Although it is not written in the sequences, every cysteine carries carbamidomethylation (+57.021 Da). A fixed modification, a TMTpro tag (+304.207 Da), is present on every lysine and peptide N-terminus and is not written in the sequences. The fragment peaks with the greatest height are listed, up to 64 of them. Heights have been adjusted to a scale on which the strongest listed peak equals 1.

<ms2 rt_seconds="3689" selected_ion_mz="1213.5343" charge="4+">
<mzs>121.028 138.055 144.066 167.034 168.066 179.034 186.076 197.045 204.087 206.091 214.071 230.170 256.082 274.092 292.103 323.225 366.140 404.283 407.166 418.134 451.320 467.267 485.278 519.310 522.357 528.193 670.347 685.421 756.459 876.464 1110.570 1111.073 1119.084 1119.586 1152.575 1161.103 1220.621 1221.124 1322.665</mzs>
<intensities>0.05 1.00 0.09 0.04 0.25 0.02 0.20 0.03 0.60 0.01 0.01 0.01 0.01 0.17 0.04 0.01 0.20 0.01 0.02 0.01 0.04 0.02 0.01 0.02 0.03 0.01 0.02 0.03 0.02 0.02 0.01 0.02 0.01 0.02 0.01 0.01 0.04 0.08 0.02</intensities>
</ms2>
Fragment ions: {"138.055": "ox HexNAc fragment", "144.066": "ox HexNAc fragment", "168.066": "ox HexNAc-2H2O", "186.076": "ox HexNAc-H2O", "204.087": "ox HexNAc", "274.092": "ox NeuAc-H2O", "292.103": "ox NeuAc", "366.140": "ox HexHexNAc", "404.283": "b1", "451.320": "y1", "519.310": "b2", "522.357": "y2", "528.193": "ox Hex2HexNAc", "685.421": "y3", "756.459": "y4", "876.464": "b5", "1119.084": "Y0²⁺", "1119.586": "Y0²⁺ 13C", "1152.575": "b7", "1220.621": "Y1²⁺", "1221.124": "Y1²⁺ 13C"}
Ranking:
1. VDLEDFENNTAYAK with an N-glycan of about 2612 Da, composition not settled, taking the precursor as the M+2 isotope peak (confidence 90%)
Measured neutral mass: 4850.108 Da

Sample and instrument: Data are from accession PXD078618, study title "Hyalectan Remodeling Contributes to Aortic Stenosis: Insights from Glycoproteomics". The biological source of the sample is Homo sapiens. The sample: material: aortic valve leaflet; extract: guanidine HCl extract, glycopeptide enriched (HILIC-Z); multiplexed groups: control valve, noncalcified and calcified regions of diseased valve, pooled reference. Protein cleavage by trypsin. Acquired on Orbitrap Ascend with HCD.